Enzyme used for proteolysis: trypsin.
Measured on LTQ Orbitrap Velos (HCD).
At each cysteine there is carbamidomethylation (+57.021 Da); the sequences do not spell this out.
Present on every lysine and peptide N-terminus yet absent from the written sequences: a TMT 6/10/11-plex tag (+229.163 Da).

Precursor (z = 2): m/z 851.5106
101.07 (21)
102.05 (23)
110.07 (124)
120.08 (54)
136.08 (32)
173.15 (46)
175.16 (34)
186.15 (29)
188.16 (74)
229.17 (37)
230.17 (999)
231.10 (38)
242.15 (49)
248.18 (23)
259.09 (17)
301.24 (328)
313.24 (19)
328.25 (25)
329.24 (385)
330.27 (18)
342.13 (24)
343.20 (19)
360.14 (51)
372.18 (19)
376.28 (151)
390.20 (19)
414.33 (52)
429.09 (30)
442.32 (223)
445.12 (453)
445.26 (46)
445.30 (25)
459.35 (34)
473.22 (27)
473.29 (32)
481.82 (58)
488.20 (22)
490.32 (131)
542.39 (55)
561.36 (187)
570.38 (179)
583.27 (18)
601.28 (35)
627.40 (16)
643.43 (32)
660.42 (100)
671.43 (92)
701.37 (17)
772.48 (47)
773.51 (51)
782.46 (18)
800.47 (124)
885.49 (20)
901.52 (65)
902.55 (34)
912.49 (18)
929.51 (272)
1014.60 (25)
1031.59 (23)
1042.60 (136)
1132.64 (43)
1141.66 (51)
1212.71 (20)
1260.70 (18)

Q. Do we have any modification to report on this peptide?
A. No, nothing to report.

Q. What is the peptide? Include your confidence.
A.
1) VLQTEELVANK - confident

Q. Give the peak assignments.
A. 230.17 -> intact tag, 329.24 -> b(1), 301.24 -> a(1), 929.51 -> b(6), 442.32 -> b(2), 561.36 -> y(3), 570.38 -> b(3), 376.28 -> y(1), 1042.60 -> b(7), 490.32 -> y(2), 800.47 -> b(5), 660.42 -> y(4), 671.43 -> b(4), 901.52 -> a(6), 542.39 -> a(3), 414.33 -> a(2), 360.14 -> TEE internal, 1141.66 -> b(8), 773.51 -> y(5), 242.15 -> LQ internal, 772.48 -> a(5), 1132.64 -> y(8), 231.10 -> TE internal, 902.55 -> y(6), 643.43 -> a(4), 473.29 -> y(2)-17, 473.22 -> TEEL internal, 1014.60 -> a(7), 342.13 -> TEE-18 internal, 102.05 -> imm(E), 1031.59 -> y(7), 488.20 -> QTEE internal, 101.07 -> imm(Q), 1212.71 -> b(9), 343.20 -> LQT internal, 372.18 -> EEL internal, 912.49 -> b(6)-17, 782.46 -> b(5)-18, 1260.70 -> y(9), 259.09 -> EE internal

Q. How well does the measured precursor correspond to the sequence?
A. Using the theoretical m/z of 851.5112, one obtains an error of -0.7 ppm.

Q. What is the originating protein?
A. Semenogelin-1 (SEMG1, P04279), residues 195 to 205.